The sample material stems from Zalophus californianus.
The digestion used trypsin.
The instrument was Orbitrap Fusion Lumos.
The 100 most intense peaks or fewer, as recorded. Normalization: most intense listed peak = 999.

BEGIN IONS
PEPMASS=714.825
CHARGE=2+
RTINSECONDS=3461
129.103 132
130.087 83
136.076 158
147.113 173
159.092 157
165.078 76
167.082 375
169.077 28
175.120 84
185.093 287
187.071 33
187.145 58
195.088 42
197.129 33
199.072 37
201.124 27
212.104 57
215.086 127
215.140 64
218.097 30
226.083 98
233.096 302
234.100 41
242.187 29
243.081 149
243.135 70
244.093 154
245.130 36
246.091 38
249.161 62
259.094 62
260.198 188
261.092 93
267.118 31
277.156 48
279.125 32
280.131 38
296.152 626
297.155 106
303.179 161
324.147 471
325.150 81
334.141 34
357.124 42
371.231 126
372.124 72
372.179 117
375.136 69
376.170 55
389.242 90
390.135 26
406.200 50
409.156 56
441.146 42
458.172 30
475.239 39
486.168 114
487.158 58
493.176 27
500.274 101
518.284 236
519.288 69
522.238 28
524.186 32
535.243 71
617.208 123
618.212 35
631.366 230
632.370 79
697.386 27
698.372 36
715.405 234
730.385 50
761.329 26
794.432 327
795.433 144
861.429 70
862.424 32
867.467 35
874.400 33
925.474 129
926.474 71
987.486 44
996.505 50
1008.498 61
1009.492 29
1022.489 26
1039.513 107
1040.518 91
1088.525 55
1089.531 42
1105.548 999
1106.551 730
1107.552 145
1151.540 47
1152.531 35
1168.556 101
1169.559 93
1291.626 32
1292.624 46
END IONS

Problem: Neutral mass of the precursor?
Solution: It is 1427.635 Da, since (m/z − 1.00728) × 2 gives that value.

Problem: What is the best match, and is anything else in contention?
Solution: EMENMYIEELK (prob. 99%)

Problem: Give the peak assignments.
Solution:
- y1+ +K, 147.113
- y2+ +L, 260.198
- y3+ +E, 389.242
- y4+ +E, 518.284
- y5+ +I, 631.366
- y6+ +Y, 794.432
- y7+ +M, 925.474
- y8+ +N, 1039.513
- y9+ +E, 1168.556
- b2+ +EM, 261.092
- b3+ +E, 390.135
- y1-H2O+, 129.103
- y1-NH3+, 130.087
- y2-H2O+, 242.187
- y3-H2O+, 371.231
- y4-H2O+, 500.274
- y8-NH3+, 1022.489
- y9-NH3+, 1151.540
- b2-H2O+, 243.081
- b3-H2O+, 372.124
- b4-H2O+, 486.168
- b5-H2O+, 617.208
- a2+, 233.096
- internal MEN-H2O, 357.124
- internal IEE, 372.179
- internal MEN, 375.136
- internal YIE, 406.200
- internal NMY, 409.156
- internal NMYI, 522.238
- internal YIEE, 535.243
- Y immonium, 136.076
- a2+ iso1, 234.100
- y4+ iso1, 519.288
- b5-H2O+ iso1, 618.212
- y5+ iso1, 632.370
- y6+ iso1, 795.433
- y7+ iso1, 926.474
- y8+ iso1, 1040.518
- y9+ iso1, 1169.559

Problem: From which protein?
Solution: Calcium-dependent secretion activator 1 (CADPS, A0A6P9FFN8), residues 337 to 347.

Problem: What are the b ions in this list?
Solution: b2 and b3.

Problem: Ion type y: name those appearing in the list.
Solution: y1, y2, y3, y4, y5, y6, y7, y8 and y9.